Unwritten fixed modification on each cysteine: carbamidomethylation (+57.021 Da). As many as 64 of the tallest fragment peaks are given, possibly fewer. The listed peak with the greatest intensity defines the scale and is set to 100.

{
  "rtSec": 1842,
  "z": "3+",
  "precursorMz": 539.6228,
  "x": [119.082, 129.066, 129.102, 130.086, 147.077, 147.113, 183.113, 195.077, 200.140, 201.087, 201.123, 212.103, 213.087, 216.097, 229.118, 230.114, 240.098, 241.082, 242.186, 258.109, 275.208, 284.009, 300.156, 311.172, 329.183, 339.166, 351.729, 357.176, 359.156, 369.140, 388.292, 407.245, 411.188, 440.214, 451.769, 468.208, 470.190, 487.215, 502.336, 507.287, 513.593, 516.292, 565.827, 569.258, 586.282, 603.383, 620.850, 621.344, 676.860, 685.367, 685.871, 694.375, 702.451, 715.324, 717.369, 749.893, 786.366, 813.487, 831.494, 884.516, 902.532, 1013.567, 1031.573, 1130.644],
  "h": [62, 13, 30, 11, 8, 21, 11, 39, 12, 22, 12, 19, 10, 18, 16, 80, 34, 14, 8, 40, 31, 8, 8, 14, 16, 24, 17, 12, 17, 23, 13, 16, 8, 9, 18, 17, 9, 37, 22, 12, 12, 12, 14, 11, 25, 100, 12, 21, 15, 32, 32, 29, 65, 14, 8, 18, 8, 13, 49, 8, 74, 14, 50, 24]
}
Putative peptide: TQQ(deam)QVEAEVTNIKK
Est. probability: 95%
Alternatives: none
Calculated mass: 1615.8417 Da
Error: +3.0 ppm
Neutral mass: 1615.847 Da
Residues whose order the peaks leave open: T1-Q2
Peaks accounted for:
mz,ion
129.102,y1-18
130.086,y1-17
147.113,y1
183.113,int. VT-18
201.087,int. EA
201.123,int. VT
212.103,b2-18
213.087,b2-17
216.097,int. TN
229.118,int. VE
230.114,b2
242.186,int. IK
258.109,int. QQ(deam)
275.208,y2
300.156,int. VEA
311.172,int. TNI-18
329.183,int. TNI
351.729,y6(2+)
357.176,int. Q(deam)QV
359.156,b3
388.292,y3
407.245,y7-18(2+)
451.769,y8(2+)
470.190,b4-17
487.215,b4
502.336,y4
507.287,y9-18(2+)
516.292,y9(2+)
565.827,y10(2+)
569.258,b5-17
586.282,b5
603.383,y5
620.850,y11-18(2+)
621.344,y11-17(2+)
685.367,y12-18(2+)
685.871,y12-18(2+) M+1
694.375,y12(2+)
702.451,y6
715.324,b6
749.893,y13-17(2+)
786.366,b7
813.487,y7-18
831.494,y7
884.516,y8-18
902.532,y8
1013.567,y9-18
1031.573,y9
1130.644,y10

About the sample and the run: Derived from Homo sapiens. The peptides result from digestion with trypsin. Fragmentation was done with HCD.